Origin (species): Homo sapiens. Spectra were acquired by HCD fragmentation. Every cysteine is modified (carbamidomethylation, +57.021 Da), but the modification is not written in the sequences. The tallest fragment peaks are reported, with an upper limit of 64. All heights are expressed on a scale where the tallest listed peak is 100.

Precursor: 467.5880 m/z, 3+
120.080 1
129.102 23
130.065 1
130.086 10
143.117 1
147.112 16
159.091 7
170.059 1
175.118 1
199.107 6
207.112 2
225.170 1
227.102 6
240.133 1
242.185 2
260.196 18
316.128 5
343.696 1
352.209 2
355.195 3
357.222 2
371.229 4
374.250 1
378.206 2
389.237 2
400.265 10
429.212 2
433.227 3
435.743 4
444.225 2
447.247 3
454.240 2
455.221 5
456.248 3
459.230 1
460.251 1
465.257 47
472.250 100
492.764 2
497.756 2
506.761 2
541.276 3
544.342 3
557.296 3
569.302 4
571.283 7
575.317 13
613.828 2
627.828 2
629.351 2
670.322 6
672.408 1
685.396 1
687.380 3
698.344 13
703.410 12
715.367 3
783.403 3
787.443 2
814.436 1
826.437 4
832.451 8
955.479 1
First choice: RISDPEKWEIK
Conf.: 99%
Other candidates: none
Formula: C63H101N17O19 | Theoretical neutral mass: 1399.7460 Da | Precursor error: -2.7 ppm | Explained intensity: 84% | Protein match: ATP-dependent RNA helicase DHX8 (DHX8, Q14562) | Residues the ladder does not order: R1-S3
Peaks accounted for: [(129.102, "y1-H2O"), (130.086, "y1-NH3"), (147.112, "y1"), (159.091, "W immonium"), (199.107, "int. PE-CO"), (227.102, "int. PE"), (242.185, "y2-H2O"), (260.196, "y2"), (316.128, "int. WE"), (343.696, "y5-NH3(2+)"), (352.209, "y5(2+)"), (355.195, "int. PEK"), (357.222, "b3"), (371.229, "y3-H2O"), (389.237, "y3"), (429.212, "int. WEI"), (444.225, "int. EKW"), (454.240, "b4-H2O"), (455.221, "b4-NH3"), (456.248, "y7-H2O(2+)"), (465.257, "y7(2+)"), (472.250, "b4"), (497.756, "b8-H2O(2+)"), (506.761, "b8(2+)"), (541.276, "int. PEKW"), (569.302, "b5"), (571.283, "b9(2+)"), (575.317, "y4"), (613.828, "y10-H2O(2+)"), (627.828, "b10(2+)"), (685.396, "y5-H2O"), (698.344, "b6"), (703.410, "y5"), (783.403, "int. PEKWEI"), (814.436, "y6-H2O"), (826.437, "b7"), (832.451, "y6")]